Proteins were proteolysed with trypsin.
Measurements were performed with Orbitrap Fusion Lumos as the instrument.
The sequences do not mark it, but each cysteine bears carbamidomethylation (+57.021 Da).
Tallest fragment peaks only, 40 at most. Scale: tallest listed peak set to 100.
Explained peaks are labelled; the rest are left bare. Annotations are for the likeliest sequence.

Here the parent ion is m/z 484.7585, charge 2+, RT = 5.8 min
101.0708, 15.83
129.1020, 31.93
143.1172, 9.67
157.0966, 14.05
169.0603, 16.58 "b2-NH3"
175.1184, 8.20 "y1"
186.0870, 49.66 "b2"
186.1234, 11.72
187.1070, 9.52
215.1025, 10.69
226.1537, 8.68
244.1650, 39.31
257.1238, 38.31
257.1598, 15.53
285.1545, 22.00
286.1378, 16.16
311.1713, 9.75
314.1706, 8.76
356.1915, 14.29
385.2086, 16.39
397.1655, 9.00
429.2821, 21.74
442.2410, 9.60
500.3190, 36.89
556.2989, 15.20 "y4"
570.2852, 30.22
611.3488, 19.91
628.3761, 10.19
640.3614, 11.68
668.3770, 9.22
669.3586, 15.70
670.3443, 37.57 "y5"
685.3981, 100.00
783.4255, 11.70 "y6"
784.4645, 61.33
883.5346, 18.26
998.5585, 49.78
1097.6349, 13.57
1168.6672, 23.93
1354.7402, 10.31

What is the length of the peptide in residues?
Length: 8 residues.

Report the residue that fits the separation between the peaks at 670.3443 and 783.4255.
The residue matching the gap of 113.0812 is leucine or isoleucine (L/I), residue mass 113.0841.

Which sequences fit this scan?
ANLNMHLR (secure, 99%)

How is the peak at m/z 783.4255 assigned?
m/z 783.4255 is identified as y6, representing the last 6 residues (LNMHLR), charge 1+.

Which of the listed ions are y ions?
y1, y4, y5 and y6.

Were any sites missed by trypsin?
Zero.